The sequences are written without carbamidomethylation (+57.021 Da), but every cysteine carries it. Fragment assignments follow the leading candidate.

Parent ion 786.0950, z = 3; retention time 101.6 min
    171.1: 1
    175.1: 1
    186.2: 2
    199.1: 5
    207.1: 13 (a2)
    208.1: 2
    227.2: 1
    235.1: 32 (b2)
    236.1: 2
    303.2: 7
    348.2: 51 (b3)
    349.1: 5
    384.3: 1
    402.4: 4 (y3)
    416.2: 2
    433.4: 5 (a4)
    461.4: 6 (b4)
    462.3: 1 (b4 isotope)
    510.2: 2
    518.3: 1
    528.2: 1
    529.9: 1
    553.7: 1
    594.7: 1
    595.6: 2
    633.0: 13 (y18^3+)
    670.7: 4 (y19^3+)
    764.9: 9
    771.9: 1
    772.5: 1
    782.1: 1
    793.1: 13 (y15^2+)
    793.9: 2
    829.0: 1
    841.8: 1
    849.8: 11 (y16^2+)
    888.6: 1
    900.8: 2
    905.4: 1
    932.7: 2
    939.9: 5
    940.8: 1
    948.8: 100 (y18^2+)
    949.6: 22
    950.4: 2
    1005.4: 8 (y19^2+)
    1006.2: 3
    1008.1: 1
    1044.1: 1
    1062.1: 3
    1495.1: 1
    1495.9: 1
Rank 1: SFLIPTLGPELFGEGAPLDARR [fairly high, 90%]
Mods: none; Formula: C108H170N28O31; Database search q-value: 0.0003; Observed mass: 2355.263 Da; Order not fixed by the main ion series: S1-F2, P5-T6, G8-D19, A20-R22

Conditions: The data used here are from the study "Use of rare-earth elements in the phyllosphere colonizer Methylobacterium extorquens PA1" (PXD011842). This one is from Methylorubrum extorquens PA1. Sample details: strain: PA1; material: bacterial cells. Digestion of the proteins employed trypsin. Instrument: Orbitrap Fusion; fragmentation: HCD. Low-resolution MS/MS; allow 0.5 m/z on fragment masses.